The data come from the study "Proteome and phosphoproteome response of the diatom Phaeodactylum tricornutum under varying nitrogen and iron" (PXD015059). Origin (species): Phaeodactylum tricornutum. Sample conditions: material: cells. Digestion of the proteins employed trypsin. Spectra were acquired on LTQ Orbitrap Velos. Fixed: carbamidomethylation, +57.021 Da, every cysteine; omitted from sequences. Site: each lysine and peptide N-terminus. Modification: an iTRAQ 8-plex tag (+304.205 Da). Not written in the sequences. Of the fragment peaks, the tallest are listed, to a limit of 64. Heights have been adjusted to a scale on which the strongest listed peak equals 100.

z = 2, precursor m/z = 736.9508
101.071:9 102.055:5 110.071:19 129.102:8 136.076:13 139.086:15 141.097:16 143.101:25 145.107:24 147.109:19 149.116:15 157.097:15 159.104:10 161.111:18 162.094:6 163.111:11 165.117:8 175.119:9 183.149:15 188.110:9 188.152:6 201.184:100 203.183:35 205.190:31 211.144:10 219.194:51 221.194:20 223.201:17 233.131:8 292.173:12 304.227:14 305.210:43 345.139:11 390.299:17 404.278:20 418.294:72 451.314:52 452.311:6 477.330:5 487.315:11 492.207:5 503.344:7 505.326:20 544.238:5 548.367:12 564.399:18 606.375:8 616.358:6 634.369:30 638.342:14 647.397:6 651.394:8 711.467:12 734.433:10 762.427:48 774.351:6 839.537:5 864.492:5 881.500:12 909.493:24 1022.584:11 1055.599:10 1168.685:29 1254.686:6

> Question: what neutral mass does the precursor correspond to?
M = (m/z − 1.00728) × 2 = 1471.887 Da.

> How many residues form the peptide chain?
7 residues.

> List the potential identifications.
LSEQFLK
Estimated probability: 0.99

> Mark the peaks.
mz,ion
418.29,b1
451.31,y1
762.43,b4
305.21,tag ion
634.37,b3
909.49,b5
505.33,b2
564.40,y2
390.30,a1
881.50,a5
711.47,y3
487.32,b2-H2O
1022.58,b6
345.14,int SEQ
1055.60,y6
734.43,a4
101.07,Imm-Q
606.38,a3
616.36,b3-H2O
492.21,int SEQF
477.33,a2
102.06,Imm-E

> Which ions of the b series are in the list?
b1, b2, b3, b4, b5 and b6.

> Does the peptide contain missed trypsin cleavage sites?
Zero missed sites.